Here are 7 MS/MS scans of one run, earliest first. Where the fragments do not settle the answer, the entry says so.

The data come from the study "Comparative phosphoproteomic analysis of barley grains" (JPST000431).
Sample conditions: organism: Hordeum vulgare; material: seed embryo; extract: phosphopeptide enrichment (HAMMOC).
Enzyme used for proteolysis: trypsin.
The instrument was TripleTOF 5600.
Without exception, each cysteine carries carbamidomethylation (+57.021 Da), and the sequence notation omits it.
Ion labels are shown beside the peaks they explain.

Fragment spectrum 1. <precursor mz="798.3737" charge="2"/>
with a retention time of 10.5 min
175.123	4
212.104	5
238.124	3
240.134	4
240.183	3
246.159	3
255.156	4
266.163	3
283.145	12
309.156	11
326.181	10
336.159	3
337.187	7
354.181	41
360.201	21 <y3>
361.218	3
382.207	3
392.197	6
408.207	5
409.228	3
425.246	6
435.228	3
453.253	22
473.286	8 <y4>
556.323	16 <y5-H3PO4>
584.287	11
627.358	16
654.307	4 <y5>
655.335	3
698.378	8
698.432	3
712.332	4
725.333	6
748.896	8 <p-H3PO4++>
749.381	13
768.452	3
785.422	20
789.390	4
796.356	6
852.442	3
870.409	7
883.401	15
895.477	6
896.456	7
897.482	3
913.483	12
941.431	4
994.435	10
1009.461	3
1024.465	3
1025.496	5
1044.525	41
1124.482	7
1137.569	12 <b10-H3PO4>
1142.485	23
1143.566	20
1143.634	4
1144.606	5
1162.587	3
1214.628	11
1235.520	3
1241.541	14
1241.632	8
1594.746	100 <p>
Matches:
1. EQEMRPAVT[+79.9663]LQGR picked at isotope +1, 15%
2. NPLCGLSGAT[+79.9663]IWAR, 10%
3. NPLCGLS[+79.9663]GATIWAR, 5%
4. another sequence or form, 70%

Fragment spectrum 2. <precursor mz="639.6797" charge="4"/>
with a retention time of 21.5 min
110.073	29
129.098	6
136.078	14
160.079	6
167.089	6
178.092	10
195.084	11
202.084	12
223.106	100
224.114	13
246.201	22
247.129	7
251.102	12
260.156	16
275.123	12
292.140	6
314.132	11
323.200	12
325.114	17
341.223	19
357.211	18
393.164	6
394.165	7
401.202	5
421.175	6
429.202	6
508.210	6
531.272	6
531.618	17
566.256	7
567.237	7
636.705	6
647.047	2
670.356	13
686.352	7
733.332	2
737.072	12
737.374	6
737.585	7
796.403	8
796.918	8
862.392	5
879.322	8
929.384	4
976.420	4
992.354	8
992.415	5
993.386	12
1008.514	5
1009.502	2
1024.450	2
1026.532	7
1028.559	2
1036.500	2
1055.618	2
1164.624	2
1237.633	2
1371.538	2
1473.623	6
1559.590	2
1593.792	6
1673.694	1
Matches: unassigned

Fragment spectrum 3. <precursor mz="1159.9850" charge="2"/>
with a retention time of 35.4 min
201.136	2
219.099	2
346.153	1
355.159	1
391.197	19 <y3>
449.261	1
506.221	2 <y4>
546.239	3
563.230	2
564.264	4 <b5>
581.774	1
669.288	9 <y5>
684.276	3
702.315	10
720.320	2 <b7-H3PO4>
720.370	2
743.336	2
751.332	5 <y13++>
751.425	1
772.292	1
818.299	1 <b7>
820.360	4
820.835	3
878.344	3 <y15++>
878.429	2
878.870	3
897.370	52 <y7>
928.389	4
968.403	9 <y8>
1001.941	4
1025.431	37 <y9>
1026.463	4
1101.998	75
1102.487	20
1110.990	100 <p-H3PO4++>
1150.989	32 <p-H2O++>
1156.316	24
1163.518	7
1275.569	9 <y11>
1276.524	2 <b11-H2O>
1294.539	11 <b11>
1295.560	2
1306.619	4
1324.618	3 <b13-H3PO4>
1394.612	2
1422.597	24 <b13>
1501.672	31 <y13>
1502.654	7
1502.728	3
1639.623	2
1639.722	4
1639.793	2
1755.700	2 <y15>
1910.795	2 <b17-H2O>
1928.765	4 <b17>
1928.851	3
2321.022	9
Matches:
1. TVFSESS[+79.9663]PELHGAPMYDSER, 75%
2. TVFSES[+79.9663]SPELHGAPMYDSER, 10%
The peaks do not settle the modification site.

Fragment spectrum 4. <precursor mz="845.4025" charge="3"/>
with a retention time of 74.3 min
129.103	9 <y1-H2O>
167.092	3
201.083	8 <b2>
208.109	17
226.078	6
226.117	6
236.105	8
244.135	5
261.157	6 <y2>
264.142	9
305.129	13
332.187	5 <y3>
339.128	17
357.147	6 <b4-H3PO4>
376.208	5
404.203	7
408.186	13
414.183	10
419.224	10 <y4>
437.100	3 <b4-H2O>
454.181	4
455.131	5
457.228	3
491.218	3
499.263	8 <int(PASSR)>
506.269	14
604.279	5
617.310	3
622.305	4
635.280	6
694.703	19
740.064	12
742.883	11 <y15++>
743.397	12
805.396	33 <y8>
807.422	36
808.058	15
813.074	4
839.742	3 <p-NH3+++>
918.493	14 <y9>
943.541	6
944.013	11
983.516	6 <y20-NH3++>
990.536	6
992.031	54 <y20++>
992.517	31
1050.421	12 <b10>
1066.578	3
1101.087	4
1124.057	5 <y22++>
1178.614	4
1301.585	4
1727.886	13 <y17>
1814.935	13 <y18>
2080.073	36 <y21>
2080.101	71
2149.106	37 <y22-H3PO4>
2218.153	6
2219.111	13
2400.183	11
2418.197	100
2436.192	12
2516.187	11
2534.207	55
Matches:
1. [+42.0106]-ASSS[+79.9663]PPASSRPPGPFALGLESSANK, 85%
2. [+42.0106]-ASS[+79.9663]SPPASSRPPGPFALGLESSANK, 10%
The peaks do not settle the modification site.
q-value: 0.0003

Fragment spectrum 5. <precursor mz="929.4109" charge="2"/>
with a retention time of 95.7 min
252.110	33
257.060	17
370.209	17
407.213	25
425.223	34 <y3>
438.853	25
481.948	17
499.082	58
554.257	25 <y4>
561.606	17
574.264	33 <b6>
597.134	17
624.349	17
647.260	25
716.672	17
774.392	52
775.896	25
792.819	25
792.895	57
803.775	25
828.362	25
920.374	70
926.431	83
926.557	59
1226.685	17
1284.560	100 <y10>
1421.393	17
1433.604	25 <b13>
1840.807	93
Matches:
1. SGESGRPYHFGEESYR, 60%
2. another sequence or form, 40%

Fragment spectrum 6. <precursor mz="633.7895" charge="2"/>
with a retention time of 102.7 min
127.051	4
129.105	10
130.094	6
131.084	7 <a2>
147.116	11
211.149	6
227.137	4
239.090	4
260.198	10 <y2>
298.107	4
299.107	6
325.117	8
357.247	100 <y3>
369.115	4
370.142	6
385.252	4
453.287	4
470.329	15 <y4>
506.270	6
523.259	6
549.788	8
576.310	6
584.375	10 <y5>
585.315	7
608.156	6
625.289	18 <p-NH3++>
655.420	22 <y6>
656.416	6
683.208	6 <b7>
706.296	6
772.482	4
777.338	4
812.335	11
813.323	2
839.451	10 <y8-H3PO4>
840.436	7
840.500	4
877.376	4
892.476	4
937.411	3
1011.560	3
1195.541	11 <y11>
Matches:
1. ASGNS[+79.9663]DANLPLK, 85%
2. AS[+79.9663]GNSDANLPLK, 15%
The peaks do not settle the modification site.

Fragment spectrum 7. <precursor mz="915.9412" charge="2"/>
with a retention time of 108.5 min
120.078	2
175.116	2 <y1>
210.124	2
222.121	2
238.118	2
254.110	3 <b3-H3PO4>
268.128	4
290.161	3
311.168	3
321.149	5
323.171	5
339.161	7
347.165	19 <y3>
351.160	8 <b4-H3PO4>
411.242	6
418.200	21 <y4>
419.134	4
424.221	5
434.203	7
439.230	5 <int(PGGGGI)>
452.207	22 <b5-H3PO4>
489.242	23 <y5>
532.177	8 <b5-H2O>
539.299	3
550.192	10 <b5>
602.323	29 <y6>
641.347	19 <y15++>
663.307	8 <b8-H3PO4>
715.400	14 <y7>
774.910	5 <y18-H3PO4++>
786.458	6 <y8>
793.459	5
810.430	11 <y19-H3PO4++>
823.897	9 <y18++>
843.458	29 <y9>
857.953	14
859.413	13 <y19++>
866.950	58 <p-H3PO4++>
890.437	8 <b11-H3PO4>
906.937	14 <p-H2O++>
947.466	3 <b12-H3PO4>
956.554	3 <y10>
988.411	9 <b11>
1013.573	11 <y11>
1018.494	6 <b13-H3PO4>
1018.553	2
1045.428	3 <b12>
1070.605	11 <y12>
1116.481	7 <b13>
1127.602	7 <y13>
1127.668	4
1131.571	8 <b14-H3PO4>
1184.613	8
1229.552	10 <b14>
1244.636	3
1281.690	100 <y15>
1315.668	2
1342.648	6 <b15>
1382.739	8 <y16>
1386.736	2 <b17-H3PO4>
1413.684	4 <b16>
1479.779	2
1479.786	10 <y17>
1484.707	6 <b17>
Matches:
1. [+42.0106]-AAS[+79.9663]PTPGGGGIGAILAAGDR, 99%
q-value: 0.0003